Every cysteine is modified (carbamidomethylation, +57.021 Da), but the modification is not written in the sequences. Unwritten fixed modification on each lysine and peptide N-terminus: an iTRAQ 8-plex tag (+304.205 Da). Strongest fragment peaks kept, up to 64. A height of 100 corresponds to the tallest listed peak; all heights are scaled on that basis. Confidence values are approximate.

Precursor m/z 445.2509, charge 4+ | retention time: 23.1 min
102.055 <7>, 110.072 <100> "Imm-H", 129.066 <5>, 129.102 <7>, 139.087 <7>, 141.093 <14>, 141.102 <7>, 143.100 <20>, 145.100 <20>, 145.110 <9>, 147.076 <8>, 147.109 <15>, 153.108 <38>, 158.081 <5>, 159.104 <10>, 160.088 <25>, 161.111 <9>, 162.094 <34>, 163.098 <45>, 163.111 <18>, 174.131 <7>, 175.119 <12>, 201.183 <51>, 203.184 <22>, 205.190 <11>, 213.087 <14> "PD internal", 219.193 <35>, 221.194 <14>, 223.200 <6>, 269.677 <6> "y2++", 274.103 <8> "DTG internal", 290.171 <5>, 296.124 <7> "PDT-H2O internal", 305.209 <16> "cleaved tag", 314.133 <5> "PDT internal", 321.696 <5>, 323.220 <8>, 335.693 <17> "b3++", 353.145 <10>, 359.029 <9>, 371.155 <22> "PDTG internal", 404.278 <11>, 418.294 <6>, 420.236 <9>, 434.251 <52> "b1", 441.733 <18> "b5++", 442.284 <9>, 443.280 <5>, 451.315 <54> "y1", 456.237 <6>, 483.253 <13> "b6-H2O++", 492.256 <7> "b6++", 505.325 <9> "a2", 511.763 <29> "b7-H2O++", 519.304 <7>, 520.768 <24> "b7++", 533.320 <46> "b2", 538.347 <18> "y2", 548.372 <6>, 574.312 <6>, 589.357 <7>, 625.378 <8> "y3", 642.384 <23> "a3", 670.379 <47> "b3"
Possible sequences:
#1 Q[Deamidated]VHPDTGISSK: confident
PTMs: deamidation on Q1
Elemental formula: C63[13C]14H128N20[15N]2O25
Calculated mass: 1776.9831 Da
Cleavages seen: 9 of 10
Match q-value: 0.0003
Neutral mass: 1776.974 Da
Order taken from the database: P4-D5

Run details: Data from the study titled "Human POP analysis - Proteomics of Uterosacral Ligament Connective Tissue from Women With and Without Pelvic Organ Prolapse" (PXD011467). This sample is of Homo sapiens origin. Proteolysis was carried out with trypsin. Mass spectrometer used: Q Exactive.